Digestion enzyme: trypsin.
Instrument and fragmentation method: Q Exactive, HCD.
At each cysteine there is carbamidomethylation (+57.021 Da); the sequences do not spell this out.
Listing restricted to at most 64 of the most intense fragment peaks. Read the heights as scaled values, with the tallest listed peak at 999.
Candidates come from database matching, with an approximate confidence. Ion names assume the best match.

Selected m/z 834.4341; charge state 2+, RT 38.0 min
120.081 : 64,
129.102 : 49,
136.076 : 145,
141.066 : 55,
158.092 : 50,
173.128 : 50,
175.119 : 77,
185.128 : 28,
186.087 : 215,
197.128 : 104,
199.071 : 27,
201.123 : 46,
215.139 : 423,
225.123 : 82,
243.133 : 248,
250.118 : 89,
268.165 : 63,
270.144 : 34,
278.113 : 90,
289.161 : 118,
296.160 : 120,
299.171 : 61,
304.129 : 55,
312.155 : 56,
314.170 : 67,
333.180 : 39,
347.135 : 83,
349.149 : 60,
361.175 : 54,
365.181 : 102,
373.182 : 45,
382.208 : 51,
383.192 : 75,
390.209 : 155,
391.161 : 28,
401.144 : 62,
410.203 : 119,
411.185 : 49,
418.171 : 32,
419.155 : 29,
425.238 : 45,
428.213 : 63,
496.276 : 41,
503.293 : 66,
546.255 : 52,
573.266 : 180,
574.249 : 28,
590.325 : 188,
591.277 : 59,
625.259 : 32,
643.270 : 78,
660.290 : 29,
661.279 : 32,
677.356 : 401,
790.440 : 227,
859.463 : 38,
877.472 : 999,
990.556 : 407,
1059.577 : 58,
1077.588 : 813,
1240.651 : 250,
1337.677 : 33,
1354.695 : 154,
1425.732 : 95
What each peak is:
| m/z | ion |
|---|---|
| 175.119 | y1 +R |
| 289.161 | y3 +GG |
| 390.209 | y4 +T |
| 503.293 | y5 +L |
| 590.325 | y6 +S |
| 677.356 | y7 +S |
| 790.440 | y8 +L |
| 877.472 | y9 +S |
| 990.556 | y10 +I |
| 1077.588 | y11 +S |
| 1240.651 | y12 +Y |
| 1354.695 | y13 +N |
| 1425.732 | y14 +A |
| 243.133 | b2 +EL |
| 314.170 | b3 +A |
| 428.213 | b4 +N |
| 591.277 | b5 +Y |
| 158.092 | y1-NH3 |
| 373.182 | y4-NH3 |
| 859.463 | y9-H2O |
| 1059.577 | y11-H2O |
| 1337.677 | y13-NH3 |
| 225.123 | b2-H2O |
| 296.160 | b3-H2O |
| 410.203 | b4-H2O |
| 411.185 | b4-NH3 |
| 573.266 | b5-H2O |
| 574.249 | b5-NH3 |
| 661.279 | b6-NH3 |
| 215.139 | a2 |
| 173.128 | internal SI-CO |
| 185.128 | internal LA |
| 186.087 | internal AN |
| 201.123 | internal SI |
| 250.118 | internal NY-CO |
| 278.113 | internal NY |
| 299.171 | internal LAN |
| 349.149 | internal ANY |
| 136.076 | Y immonium |
Ranked matches:
* ELANYSISLSSLTGGR (50%)
* ELANYSISLSSITGGR (50%)
Mass alone cannot separate the I and L versions.